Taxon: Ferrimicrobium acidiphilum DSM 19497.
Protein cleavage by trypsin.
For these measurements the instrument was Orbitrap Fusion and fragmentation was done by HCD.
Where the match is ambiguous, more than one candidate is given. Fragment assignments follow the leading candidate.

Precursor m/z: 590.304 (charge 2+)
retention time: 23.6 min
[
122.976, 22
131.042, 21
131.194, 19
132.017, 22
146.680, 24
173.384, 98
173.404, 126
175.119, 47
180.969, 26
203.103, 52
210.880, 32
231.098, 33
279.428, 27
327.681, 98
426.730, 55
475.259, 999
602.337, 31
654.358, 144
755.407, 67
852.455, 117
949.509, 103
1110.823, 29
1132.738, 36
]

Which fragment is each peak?
y1 = 175.119, y6 = 654.358, y6 2+ = 327.681, y7 = 755.407, y8 = 852.455, y8 2+ = 426.730, y9 = 949.509, y9 2+ = 475.259, b2 = 231.098, a2 = 203.103

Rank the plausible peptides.
TEPPTPPVADR (prob. 0.99)

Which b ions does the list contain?
b2.

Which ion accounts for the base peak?
m/z 475.259 is y9 2+: the last 9 residues (PPTPPVADR), charge 2+.

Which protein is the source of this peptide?
Purine efflux pump PbuE (pbuE, A0A0D8FRU6), residues 200 to 210.

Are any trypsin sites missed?
Zero missed sites.